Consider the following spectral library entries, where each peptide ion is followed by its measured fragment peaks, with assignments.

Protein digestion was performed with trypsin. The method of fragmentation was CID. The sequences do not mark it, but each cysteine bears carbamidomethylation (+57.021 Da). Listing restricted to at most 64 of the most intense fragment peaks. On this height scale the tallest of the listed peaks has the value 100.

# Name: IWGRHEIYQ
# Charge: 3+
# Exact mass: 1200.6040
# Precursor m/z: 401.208
m/z & Abundance (%) & assignment \\
72.080 & 7 &  \\
84.043 & 46 & E-H2O immonium \\
86.096 & 100 & L/I immonium \\
101.070 & 17 & Q immonium \\
102.055 & 35 & E immonium \\
102.090 & 9 &  \\
122.079 & 7 &  \\
130.049 & 24 & y1-NH3 \\
136.075 & 61 & Y immonium \\
141.101 & 8 &  \\
147.076 & 35 & y1 \\
185.164 & 15 &  \\
195.121 & 6 &  \\
203.121 & 15 &  \\
213.156 & 10 &  \\
231.117 & 18 &  \\
286.786 & 7 &  \\
291.894 & 11 &  \\
300.170 & 7 & b2 \\
304.798 & 12 &  \\
343.188 & 6 &  \\
343.521 & 9 &  \\
344.798 & 7 &  \\
351.923 & 27 &  \\
355.785 & 17 &  \\
357.784 & 6 &  \\
358.191 & 9 &  \\
363.823 & 7 &  \\
365.814 & 55 &  \\
380.194 & 7 & internal HEI \\
381.788 & 7 &  \\
386.541 & 7 &  \\
390.201 & 8 & b6²⁺ \\
390.697 & 22 &  \\
391.797 & 8 &  \\
393.206 & 9 &  \\
395.868 & 8 &  \\
398.789 & 24 &  \\
405.882 & 8 &  \\
406.784 & 70 &  \\
408.822 & 53 &  \\
409.165 & 11 &  \\
410.017 & 9 &  \\
410.216 & 7 &  \\
412.783 & 9 &  \\
413.231 & 18 &  \\
413.284 & 10 &  \\
413.829 & 7 &  \\
415.272 & 6 &  \\
416.757 & 7 &  \\
432.746 & 23 &  \\
446.743 & 43 & b7²⁺ \\
490.765 & 10 &  \\
514.278 & 15 &  \\
528.275 & 29 & b8²⁺ \\
536.254 & 15 & y8-NH3²⁺ \\
536.779 & 16 &  \\
544.765 & 7 & y8²⁺ \\
545.269 & 9 & y8²⁺ isotope \\
592.793 & 12 &  \\
609.294 & 10 &  \\
610.308 & 7 &  \\
779.392 & 11 & b6 \\
892.474 & 6 & b7 \\
Certainty: probable

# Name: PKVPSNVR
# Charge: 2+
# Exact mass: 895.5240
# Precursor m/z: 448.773
m/z & Abundance (%) & assignment \\
70.064 & 13 & P immonium \\
72.080 & 12 & V immonium \\
86.096 & 100 &  \\
102.055 & 5 &  \\
129.102 & 12 &  \\
130.065 & 7 &  \\
159.091 & 43 &  \\
170.060 & 3 &  \\
175.118 & 3 & y1 \\
185.163 & 2 &  \\
213.159 & 5 &  \\
215.139 & 71 &  \\
226.154 & 24 & b2 \\
243.134 & 68 &  \\
256.161 & 3 &  \\
264.134 & 2 &  \\
284.139 & 3 &  \\
286.661 & 28 & y5²⁺ \\
288.134 & 3 &  \\
298.117 & 3 &  \\
316.127 & 2 &  \\
325.223 & 12 & b3 \\
326.231 & 2 &  \\
334.727 & 2 &  \\
336.196 & 4 & y6²⁺ \\
355.867 & 7 &  \\
356.200 & 5 &  \\
361.541 & 6 &  \\
361.875 & 4 &  \\
363.219 & 3 &  \\
377.217 & 3 &  \\
388.230 & 4 & y3 \\
395.207 & 2 &  \\
400.242 & 9 & y7²⁺ \\
412.233 & 4 &  \\
429.212 & 6 &  \\
436.249 & 2 &  \\
440.251 & 4 & precursor-NH3²⁺ \\
442.250 & 13 &  \\
442.586 & 8 &  \\
442.919 & 4 &  \\
444.257 & 4 &  \\
455.803 & 22 &  \\
460.224 & 4 &  \\
460.557 & 2 &  \\
460.891 & 3 &  \\
475.261 & 7 & y4 \\
483.307 & 2 &  \\
511.301 & 7 &  \\
532.803 & 4 &  \\
533.297 & 9 &  \\
541.809 & 87 &  \\
568.345 & 2 &  \\
572.315 & 59 & y5 \\
597.324 & 8 &  \\
606.330 & 23 & b6-NH3 \\
622.336 & 2 &  \\
640.345 & 2 &  \\
654.360 & 2 & y6-NH3 \\
671.382 & 14 & y6 \\
681.429 & 2 &  \\
753.429 & 5 &  \\
799.478 & 4 & y7 \\
896.530 & 4 & precursor \\
Certainty: confident